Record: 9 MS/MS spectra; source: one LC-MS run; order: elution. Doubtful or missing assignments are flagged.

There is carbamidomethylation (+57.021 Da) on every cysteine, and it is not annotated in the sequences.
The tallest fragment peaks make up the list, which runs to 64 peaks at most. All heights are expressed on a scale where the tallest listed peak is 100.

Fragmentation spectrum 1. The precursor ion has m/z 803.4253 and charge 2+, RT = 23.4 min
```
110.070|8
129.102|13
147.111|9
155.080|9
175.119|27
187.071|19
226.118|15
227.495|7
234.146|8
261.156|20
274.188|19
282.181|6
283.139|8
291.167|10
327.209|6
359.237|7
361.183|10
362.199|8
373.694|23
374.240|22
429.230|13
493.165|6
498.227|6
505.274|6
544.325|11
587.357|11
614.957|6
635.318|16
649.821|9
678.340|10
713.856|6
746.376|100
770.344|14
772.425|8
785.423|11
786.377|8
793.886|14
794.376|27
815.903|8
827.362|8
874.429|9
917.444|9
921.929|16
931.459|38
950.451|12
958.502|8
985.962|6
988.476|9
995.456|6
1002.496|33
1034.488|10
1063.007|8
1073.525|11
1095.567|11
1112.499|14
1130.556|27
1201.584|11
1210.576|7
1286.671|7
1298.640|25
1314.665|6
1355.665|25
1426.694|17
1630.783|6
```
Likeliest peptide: GLRPGFVEASASAAGSK selected as M+1
Certainty: 85%
Ion assignments: 129.102 y1-H2O, 678.340 y8, 291.167 y3, 147.111 y1, 234.146 y2, 362.199 y4, 1286.671 a14, 1314.665 b14, 327.209 b3

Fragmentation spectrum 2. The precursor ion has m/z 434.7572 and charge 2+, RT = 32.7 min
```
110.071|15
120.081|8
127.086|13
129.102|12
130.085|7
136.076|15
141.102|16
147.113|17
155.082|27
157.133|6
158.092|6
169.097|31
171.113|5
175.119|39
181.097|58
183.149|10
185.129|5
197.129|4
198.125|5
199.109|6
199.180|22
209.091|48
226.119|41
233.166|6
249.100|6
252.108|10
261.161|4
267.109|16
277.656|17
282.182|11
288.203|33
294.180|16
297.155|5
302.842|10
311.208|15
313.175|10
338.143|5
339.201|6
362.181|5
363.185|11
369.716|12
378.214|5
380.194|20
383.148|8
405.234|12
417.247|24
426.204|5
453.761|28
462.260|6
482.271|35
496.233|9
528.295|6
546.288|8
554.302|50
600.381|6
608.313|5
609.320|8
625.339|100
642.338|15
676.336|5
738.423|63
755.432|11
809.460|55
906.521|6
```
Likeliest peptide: LLNHMIK
Certainty: 75%
Ion assignments: 199.180 a2, 147.113 y1, 110.071 immonium H, 642.338 y5, 129.102 y1-H2O, 755.432 y6, 609.320 b5, 130.085 y1-NH3, 528.295 y4, 378.214 y6++

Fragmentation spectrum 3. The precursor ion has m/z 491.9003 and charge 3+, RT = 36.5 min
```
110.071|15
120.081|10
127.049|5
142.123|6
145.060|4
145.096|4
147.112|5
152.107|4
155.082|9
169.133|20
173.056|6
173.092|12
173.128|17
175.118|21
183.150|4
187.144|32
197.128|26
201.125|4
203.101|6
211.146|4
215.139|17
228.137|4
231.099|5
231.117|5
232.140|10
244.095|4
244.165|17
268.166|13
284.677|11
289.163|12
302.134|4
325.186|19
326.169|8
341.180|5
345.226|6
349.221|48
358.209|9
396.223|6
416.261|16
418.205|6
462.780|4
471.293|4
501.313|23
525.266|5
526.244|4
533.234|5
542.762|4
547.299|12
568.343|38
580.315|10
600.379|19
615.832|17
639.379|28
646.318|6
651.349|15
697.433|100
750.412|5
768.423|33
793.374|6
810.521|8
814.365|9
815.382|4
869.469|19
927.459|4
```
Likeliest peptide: QFNPGHFLDAN(+0.98)GR
Certainty: 80%
Ion assignments: 175.118 y1, 110.071 immonium H, 232.140 y2, 120.081 immonium F, 418.205 y4, 793.374 y7, 646.318 y6, 533.234 y5, 526.244 b5-H2O, 542.762 y10++

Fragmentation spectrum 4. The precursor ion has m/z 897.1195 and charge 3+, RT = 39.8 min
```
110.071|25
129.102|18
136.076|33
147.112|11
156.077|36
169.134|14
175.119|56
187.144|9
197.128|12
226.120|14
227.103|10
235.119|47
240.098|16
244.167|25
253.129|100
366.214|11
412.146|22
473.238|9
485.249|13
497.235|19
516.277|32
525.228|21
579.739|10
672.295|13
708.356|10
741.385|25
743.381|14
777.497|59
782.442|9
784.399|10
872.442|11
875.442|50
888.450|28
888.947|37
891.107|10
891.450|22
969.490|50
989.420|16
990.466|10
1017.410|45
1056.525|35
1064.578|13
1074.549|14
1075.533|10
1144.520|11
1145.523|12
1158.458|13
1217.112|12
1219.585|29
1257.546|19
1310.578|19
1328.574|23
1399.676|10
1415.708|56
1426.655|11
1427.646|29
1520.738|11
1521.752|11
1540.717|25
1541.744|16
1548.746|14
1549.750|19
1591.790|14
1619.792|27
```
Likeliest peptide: QQN(+0.98)GIFIQTDKPVYSPGQEVHFR
Certainty: 85%
Ion assignments: 1415.708 y12, 175.119 y1, 969.490 y8, 1056.525 y9, 136.076 immonium Y, 1219.585 y10, 110.071 immonium H, 891.450 precursor-NH3+++, 412.146 b4-NH3, 525.228 b5-NH3, 240.098 b2-NH3, 1074.549 y18++, 485.249 y8++, 672.295 b6-NH3, 1217.112 y21++, 872.442 y7, 784.399 b7-H2O, 708.356 y12++, 891.107 precursor-H2O+++, 473.238 int. QTDK

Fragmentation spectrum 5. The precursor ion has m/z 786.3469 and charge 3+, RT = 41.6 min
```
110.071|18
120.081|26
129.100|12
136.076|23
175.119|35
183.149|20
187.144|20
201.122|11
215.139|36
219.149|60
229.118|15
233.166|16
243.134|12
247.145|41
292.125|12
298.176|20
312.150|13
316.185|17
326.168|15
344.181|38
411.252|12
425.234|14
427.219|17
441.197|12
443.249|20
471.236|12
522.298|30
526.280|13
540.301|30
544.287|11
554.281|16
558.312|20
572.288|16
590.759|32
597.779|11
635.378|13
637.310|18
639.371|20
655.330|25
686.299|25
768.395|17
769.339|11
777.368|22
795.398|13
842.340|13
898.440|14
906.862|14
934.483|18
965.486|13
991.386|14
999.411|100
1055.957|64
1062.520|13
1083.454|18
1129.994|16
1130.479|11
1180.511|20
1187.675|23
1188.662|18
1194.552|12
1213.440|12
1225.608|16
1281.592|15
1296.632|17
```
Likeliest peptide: VFIGQECIGGCTDLVNMHER, carrying a sodium ion in place of a proton (+21.982 Da) at an undetermined site
Certainty: 40%
Ion assignments: 999.411 y17++, 1055.957 y18++, 219.149 a2, 247.145 b2, 175.119 y1, 120.081 immonium F, 686.299 y5, 110.071 immonium H, 1083.454 b19-NH3++, 898.440 y7, 906.862 y15++, 842.340 y14++

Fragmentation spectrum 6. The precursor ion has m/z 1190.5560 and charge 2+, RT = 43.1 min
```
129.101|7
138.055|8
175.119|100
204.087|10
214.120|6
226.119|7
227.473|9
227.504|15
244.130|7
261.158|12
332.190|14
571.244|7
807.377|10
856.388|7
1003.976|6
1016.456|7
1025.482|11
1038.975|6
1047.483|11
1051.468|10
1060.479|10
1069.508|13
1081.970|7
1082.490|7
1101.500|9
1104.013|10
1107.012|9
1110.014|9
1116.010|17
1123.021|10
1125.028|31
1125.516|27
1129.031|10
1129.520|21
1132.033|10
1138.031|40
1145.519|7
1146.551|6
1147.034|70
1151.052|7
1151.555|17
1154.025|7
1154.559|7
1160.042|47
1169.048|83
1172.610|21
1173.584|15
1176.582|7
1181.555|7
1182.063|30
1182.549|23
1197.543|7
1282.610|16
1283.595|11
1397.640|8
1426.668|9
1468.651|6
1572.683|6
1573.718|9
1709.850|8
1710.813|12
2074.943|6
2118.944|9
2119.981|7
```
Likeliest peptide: NVNNEVHFFENNNFN(+0.98)TIANK
Certainty: 55%
Runners-up: NVNNEVHFFENN(+0.98)NFNTIANK 10%; NVNNEVHFFEN(+0.98)NNFNTIANK 5%; NVNNEVHFFENNN(+0.98)FNTIANK 5%
The fragments leave the site open.
Ion assignments, assuming the first: 1125.028 y19-NH3++, 332.190 y3, 261.158 y2, 1710.813 y14, 1060.479 b18++, 1051.468 b18-H2O++, 807.377 b7, 1101.500 b9, 1426.668 y12, 1573.718 y13, 2119.981 b18, 1181.555 precursor-H2O++, 1016.456 b17-NH3++, 129.101 y1-H2O, 571.244 b5, 244.130 y2-NH3, 214.120 b2, 1572.683 b13

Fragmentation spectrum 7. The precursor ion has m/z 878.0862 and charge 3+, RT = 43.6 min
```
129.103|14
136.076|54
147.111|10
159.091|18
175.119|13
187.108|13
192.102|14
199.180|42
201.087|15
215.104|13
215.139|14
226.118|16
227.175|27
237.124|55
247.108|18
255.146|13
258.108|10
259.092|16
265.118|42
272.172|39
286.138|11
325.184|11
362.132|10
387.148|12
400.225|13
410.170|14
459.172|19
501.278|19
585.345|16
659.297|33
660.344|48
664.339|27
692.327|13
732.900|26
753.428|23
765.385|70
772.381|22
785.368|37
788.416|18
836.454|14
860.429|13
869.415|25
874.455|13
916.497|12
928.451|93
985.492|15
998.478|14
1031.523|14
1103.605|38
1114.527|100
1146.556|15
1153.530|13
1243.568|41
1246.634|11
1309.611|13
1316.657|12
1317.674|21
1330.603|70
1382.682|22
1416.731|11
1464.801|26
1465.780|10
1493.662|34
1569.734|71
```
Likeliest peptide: LLTYEEQWPYYDDKQPYQPR
Certainty: 99%
Ion assignments: 1569.734 y12, 136.076 immonium Y, 660.344 y5, 199.180 a2, 272.172 y2, 785.368 y12++, 227.175 b2, 159.091 immonium W, 1146.556 y9, 1031.523 y8, 192.102 y3-NH3++, 175.119 y1, 255.146 y2-NH3, 1309.611 y10, 400.225 y3, 916.497 y7, 387.148 int. EEQ

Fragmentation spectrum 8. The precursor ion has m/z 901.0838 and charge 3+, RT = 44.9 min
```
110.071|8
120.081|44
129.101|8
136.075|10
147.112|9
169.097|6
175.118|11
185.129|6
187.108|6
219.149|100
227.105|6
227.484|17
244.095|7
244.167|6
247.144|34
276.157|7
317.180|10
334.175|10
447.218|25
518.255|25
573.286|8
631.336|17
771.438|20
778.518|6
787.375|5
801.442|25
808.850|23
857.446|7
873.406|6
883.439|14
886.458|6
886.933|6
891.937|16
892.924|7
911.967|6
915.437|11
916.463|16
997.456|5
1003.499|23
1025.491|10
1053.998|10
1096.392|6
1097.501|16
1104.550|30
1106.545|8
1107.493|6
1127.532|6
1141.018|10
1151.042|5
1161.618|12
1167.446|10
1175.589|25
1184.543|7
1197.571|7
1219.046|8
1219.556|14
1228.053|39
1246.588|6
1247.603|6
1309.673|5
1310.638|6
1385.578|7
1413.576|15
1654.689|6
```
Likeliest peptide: none found

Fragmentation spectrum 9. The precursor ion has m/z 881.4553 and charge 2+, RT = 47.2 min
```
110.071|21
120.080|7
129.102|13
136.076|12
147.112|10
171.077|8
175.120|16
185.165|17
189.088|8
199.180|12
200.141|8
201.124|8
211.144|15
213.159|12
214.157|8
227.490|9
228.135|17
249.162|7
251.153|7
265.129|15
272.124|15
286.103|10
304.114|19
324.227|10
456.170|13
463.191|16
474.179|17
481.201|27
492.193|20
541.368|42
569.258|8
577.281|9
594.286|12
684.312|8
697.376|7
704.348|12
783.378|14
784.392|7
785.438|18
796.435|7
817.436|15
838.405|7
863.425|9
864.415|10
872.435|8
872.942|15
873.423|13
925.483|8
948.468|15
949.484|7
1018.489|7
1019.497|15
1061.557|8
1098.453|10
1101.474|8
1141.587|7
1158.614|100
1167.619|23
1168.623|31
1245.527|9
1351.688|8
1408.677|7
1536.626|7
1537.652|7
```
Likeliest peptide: QLLNCLHVVTMYNR selected as M+1
Certainty: 55%
Ion assignments: 110.071 immonium H, 175.120 y1, 1019.497 y8, 872.942 precursor-NH3++ M+1, 783.378 y6, 136.076 immonium Y, 214.157 a2, 684.312 y5, 872.435 precursor-NH3++

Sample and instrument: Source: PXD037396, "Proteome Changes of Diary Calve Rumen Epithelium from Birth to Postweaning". Material from Bos taurus was analysed. The study follows how the rumen epithelium of dairy calves changes in protein make-up from birth to after weaning. Male Holstein calves were sampled at day 0, 30, 60 and 90 of age, five per age. Their rumen epithelium was profiled by label-free shotgun proteomics. Recorded for this sample: strain: Holstein; material: rumen epithelium. The peptides come from proteins digested with trypsin. Note that the data were acquired on Q Exactive HF with HCD fragmentation.